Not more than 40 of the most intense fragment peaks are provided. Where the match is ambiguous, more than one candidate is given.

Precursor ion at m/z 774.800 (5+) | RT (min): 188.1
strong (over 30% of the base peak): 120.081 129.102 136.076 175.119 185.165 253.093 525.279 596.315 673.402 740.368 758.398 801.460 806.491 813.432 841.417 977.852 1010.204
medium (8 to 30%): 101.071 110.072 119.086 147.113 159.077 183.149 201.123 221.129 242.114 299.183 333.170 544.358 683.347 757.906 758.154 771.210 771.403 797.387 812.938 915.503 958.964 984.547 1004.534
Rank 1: RAAPEASGTPSSDAVSRLEEEMRKLQ[Deamidated]ATVQELQKR (65%); alternatively RAAPEASGTPSSDAVSRLEEEMRKLQATVQELQKR picked at isotope +1 (20%)
Either deamidation, or the instrument picked a heavier isotope.
From protein: Coronin-1A (CORO1A, P31146); Taxon: Homo sapiens; Observed mass: 3868.964 Da
Interpreted peaks (top candidate): {"y1+ +R": 175.119, "y4+ +LQK": 544.358, "y5+ +E": 673.402, "y6+ +Q": 801.460, "b3+ +RAA": 299.183, "b5+ +PE": 525.279, "b6+ +A": 596.315, "b7+ +S": 683.347, "b8+ +G": 740.368, "b9+ +T": 841.417, "y8-NH3+": 984.547, "b7-H2O++": 333.170, "prec-NH3^5": 771.403, "immonium Q": 101.071}

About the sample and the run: organism=Homo sapiens. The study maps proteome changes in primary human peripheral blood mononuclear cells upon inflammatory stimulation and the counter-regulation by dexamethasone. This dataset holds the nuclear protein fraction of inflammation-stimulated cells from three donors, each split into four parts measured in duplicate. Sample details: material: peripheral blood mononuclear cells; treatment: inflammatory stimulation; extract: nuclear proteins; method: Q Exactive LC-MS/MS. Digestion protease: trypsin. Fragmentation type: HCD.